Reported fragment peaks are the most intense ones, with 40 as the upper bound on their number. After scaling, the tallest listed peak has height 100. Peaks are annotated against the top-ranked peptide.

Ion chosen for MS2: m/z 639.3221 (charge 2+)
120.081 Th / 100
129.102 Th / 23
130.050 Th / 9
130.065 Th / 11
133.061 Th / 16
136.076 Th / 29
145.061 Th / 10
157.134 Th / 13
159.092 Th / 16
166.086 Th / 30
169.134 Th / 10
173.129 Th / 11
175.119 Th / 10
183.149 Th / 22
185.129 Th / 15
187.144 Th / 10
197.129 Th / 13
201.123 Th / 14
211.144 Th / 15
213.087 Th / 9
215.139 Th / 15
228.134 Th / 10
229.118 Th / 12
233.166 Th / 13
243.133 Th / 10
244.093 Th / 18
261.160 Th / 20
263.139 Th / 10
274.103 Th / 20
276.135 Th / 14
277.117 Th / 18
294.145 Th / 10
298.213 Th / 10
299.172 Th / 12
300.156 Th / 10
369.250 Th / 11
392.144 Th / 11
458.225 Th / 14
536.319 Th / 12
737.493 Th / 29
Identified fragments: 120.081 -> imm. F | 166.086 -> y1 | 274.103 -> b3 | 277.117 -> y2-NH3 | 458.225 -> b5 | 276.135 -> y2-H2O | 299.172 -> internal-AVQ | 392.144 -> y3-NH3 | 294.145 -> y2 | 300.156 -> internal-GEL | 145.061 -> b2
Interpretation: SGELAVQALDQF
Estimated confidence: fairly high, 85%
Modifications: none
Chemical formula: C56H88N14O20
Intensity explained: 37%
Taxon: Mus musculus
Measured neutral mass: 1276.630 Da
Stretches of unproven order: S1-G2, L4-A5, V6-D10

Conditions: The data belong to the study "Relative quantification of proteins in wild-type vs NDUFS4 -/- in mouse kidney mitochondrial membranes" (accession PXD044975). The sample material stems from Mus musculus. The protease used was trypsin. Instrument: Q Exactive HF (fragmentation by HCD).